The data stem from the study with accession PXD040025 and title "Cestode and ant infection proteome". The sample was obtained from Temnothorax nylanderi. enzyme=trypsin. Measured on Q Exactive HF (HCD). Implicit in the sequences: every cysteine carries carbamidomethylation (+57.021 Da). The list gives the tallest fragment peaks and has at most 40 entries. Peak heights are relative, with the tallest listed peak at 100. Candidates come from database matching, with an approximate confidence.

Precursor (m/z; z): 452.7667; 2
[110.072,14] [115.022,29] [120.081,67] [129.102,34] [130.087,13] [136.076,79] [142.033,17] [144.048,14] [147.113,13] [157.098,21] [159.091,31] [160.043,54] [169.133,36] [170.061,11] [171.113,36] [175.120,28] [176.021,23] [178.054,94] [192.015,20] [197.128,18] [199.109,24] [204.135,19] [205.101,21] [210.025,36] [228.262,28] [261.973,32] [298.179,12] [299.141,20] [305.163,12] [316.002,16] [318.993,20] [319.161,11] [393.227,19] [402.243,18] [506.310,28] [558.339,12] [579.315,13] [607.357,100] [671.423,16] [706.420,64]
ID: TPVTIAFR
Reliability: 99%
Modifications: none | Molecular formula: C42H69N11O11 | Monoisotopic mass: 903.5178 Da | Precursor mass error: +1.2 ppm | Cleavages seen: 6 of 7 | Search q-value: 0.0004 | Precursor neutral mass: 903.519 Da | Stretches of unproven order: A6-F7
Annotation:
[110.072,14][?] [115.022,29][?] [120.081,67][F immonium] [129.102,34][?] [130.087,13][?] [136.076,79][?] [142.033,17][?] [144.048,14][?] [147.113,13][?] [157.098,21][?] [159.091,31][?] [160.043,54][?] [169.133,36][?] [170.061,11][?] [171.113,36][a2] [175.120,28][y1] [176.021,23][?] [178.054,94][?] [192.015,20][?] [197.128,18][?] [199.109,24][b2] [204.135,19][?] [205.101,21][?] [210.025,36][?] [228.262,28][?] [261.973,32][?] [298.179,12][b3] [299.141,20][?] [305.163,12][y2-17] [316.002,16][?] [318.993,20][?] [319.161,11][?] [393.227,19][y3] [402.243,18][y7^2] [506.310,28][y4] [558.339,12][?] [579.315,13][?] [607.357,100][y5] [671.423,16][?] [706.420,64][y6]